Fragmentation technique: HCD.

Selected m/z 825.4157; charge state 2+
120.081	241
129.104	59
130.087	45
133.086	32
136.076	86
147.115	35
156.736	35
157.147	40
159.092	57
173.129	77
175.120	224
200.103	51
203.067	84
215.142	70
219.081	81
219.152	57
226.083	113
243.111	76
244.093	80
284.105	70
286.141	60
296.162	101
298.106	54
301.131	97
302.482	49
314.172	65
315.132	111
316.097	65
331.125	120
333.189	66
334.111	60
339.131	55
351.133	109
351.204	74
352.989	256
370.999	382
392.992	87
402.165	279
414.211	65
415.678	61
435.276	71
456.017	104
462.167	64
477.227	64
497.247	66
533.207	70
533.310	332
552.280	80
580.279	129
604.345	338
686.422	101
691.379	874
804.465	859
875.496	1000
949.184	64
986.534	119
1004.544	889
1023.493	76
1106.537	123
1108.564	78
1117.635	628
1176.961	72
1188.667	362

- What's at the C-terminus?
  Arginine, R.

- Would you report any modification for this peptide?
  None to report.

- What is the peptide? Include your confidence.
  1) MSDQALEALSASLGTR 99%

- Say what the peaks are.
  175.120 (y(1)+); 200.103 (int QA); 203.067 (int SD); 219.081 (b(2)+); 244.093 (int DQ); 296.162 (int ALE-H2O); 314.172 (int ALE); 315.132 (int DQA); 316.097 (b(3)-H2O+); 331.125 (int SDQ); 333.189 (y(3)+); 334.111 (b(3)+); 402.165 (int SDQA); 462.167 (b(4)+); 533.207 (b(5)+); 533.310 (y(5)+); 604.345 (y(6)+); 691.379 (y(7)+); 804.465 (y(8)+); 875.496 (y(9)+); 986.534 (y(10)-H2O+); 1004.544 (y(10)+); 1117.635 (y(11)+); 1188.667 (y(12)+)

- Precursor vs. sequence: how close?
  m/z (calc) = 825.4118; error = +4.7 ppm.